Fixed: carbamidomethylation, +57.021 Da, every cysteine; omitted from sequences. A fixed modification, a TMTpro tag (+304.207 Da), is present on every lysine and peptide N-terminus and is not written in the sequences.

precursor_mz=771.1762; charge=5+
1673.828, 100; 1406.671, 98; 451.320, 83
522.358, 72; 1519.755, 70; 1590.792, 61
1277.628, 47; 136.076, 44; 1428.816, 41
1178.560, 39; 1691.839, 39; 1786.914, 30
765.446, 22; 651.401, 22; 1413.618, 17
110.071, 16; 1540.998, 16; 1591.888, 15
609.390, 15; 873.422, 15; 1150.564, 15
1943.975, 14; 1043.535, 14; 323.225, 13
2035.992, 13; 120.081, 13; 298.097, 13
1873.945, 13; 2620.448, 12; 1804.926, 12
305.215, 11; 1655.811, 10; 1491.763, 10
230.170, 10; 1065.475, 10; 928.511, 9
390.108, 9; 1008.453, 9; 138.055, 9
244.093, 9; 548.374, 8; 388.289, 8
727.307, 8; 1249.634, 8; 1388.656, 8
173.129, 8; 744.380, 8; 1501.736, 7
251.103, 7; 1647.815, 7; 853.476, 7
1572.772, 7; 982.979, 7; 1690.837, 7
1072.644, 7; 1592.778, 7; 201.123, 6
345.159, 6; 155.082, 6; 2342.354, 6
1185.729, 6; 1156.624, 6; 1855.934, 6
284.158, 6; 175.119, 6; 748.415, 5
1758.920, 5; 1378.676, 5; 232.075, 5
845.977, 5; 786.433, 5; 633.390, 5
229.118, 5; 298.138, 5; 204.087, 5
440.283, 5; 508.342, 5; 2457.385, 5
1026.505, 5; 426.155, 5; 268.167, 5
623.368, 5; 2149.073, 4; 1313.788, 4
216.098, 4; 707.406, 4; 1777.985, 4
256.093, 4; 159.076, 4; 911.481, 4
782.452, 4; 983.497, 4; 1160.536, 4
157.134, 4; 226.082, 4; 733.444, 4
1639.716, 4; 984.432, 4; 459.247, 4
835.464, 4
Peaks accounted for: y1 +K 451.320 | y2 +A 522.358 | y3 +E 651.401 | y4 +N 765.446 | y5 +Y 928.511 | y6 +D 1043.535 | y7 +L 1156.624 | b5 1008.453 | b6 +G 1065.475 | b7 +L 1178.560 | b8 +V 1277.628 | b9 +E 1406.671 | b10 +L 1519.755 | b11 +A 1590.792 | b12 +T 1691.839 | b13 +I 1804.926 | b14 2+ +C 982.979 | b15 +A 2035.992 | b16 +L 2149.073 | y3-H2O 633.390 | y4-NH3 748.415 | y5-NH3 911.481 | y6-NH3 1026.505 | b9-H2O 1388.656 | b10-H2O 1501.736 | b11-H2O 1572.772 | b12-H2O 1673.828 | b13-H2O 1786.914 | a7 1150.564 | a8 1249.634 | a9 1378.676 | a10 1491.763 | SA internal 159.076 | VE-CO internal 201.123 | NE-CO internal 216.098 | NE-H2O internal 226.082 | VE internal 229.118 | CA internal 232.075 | NE internal 244.093 | ICA internal 345.159 | CND internal 390.108 | immonium H 110.071 | immonium Y 136.076 | intact tag 305.215
Candidates, best first:
1) CHQYDGLVELATICALCNDSALDYNEAK, probability 0.98
PTMs: only the fixed ones; Mass error: -0.4 ppm; Explained intensity: 68%; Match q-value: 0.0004; Measured neutral mass: 3850.845 Da

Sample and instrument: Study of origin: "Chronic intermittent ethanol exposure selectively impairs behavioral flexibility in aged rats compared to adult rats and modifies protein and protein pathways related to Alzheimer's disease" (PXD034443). Sample source (organism): Rattus norvegicus. Recorded for this sample: material: hippocampus; time: young adult (8 weeks old at start); tmt mix: ethanol gavage and water gavage rats; fraction: 23. Digestion: trypsin. Run on Q Exactive HF.